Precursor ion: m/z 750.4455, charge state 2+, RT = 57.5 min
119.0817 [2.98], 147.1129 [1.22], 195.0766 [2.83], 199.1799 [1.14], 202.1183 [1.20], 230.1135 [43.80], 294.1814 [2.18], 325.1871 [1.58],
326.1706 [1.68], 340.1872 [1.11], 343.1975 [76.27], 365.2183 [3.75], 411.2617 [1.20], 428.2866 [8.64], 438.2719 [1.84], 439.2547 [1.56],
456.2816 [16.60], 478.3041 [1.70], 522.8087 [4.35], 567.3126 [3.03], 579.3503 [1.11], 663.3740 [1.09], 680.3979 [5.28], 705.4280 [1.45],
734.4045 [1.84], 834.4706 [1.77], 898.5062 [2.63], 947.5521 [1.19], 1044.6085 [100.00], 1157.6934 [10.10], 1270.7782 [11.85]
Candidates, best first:
1. TQLIPLENLIAFK, 99%
Mods: none | Precursor mass error: +0.4 ppm | Explained intensity: 96% | Precursor neutral mass: 1498.876 Da
Peak assignments:
119.0817 [2.98] ?, 147.1129 [1.22] y1+, 195.0766 [2.83] ?, 199.1799 [1.14] ?, 202.1183 [1.20] a2+, 230.1135 [43.80] b2+, 294.1814 [2.18] y2+, 325.1871 [1.58] b3-H2O+,
326.1706 [1.68] b3-NH3+, 340.1872 [1.11] internal PLE, 343.1975 [76.27] b3+, 365.2183 [3.75] y3+, 411.2617 [1.20] ?, 428.2866 [8.64] a4+, 438.2719 [1.84] b4-H2O+, 439.2547 [1.56] b4-NH3+,
456.2816 [16.60] b4+, 478.3041 [1.70] y4+, 522.8087 [4.35] y9++, 567.3126 [3.03] internal PLENL, 579.3503 [1.11] y10++, 663.3740 [1.09] ?, 680.3979 [5.28] internal PLENLI, 705.4280 [1.45] y6+,
734.4045 [1.84] ?, 834.4706 [1.77] y7+, 898.5062 [2.63] ?, 947.5521 [1.19] y8+, 1044.6085 [100.00] y9+, 1157.6934 [10.10] y10+, 1270.7782 [11.85] y11+

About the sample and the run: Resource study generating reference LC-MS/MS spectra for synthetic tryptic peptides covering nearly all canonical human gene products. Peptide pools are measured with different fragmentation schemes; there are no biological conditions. Sample details: run type: standard. Peptides were fragmented with HCD. No biological sample was used; the peptides were synthesised.